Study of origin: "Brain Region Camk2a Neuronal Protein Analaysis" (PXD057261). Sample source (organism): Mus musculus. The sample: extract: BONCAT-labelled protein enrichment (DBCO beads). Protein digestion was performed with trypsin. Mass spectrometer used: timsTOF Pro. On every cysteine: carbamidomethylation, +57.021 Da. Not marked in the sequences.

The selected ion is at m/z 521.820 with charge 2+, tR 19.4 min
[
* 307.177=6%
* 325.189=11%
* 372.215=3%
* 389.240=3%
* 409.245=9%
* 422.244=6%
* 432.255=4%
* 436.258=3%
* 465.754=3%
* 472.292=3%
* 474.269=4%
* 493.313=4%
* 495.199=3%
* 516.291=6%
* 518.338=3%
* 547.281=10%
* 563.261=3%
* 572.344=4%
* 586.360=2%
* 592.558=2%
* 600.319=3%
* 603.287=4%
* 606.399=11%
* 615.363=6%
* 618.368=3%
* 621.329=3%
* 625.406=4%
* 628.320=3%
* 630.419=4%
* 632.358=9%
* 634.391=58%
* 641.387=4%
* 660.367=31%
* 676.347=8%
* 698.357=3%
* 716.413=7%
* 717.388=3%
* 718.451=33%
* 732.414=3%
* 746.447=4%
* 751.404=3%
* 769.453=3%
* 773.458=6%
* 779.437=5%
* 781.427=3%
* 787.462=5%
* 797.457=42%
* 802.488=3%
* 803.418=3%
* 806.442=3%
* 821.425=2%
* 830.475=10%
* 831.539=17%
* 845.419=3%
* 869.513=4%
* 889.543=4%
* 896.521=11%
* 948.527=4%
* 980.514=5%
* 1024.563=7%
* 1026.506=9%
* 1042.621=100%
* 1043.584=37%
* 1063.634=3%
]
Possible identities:
- QT[Dehydrated]LPVIYVK: 85%
Modified residues: dehydration on T2
Formula: C51H83N11O12
Calculated mass: 1041.6223 Da
Intensity explained: 36%
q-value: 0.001
Organism: Mus musculus
Measured neutral mass: 1041.625 Da
Residues whose order the peaks leave open: Q1-T2, V5-I6
Marked peaks:
409.245  y3
718.451  y6
831.539  y7
325.189  b3
422.244  b4
634.391  b6
797.457  b7
896.521  b8
307.177  b3-H2O
779.437  b7-H2O
606.399  a6
572.344  PVIYV internal